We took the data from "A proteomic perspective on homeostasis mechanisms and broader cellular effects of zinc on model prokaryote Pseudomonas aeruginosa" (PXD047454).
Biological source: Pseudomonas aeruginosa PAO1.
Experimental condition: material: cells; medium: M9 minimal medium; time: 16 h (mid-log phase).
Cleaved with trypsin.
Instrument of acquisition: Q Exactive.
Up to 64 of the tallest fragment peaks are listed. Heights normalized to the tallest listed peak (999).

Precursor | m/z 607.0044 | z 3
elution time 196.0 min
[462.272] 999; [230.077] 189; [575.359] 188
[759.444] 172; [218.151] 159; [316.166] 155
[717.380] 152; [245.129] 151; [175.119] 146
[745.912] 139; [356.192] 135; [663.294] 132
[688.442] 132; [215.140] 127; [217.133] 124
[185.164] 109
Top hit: IEGVDVYLNQLLPFAK
Confidence: 0.90
Other candidates: none found
Modified residues: none
Chemical formula: C86H135N19O24
Calculated mass: 1817.9927 Da
Matched intensity: 68%
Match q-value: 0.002
Taxon: Pseudomonas aeruginosa
Fragment annotation: a2 at 215.14, int. PF-CO at 217.13, y2 at 218.15, int. PF at 245.13, int. PFA at 316.17, int. LNQ at 356.19, y4 at 462.27, y5 at 575.36, y6 at 688.44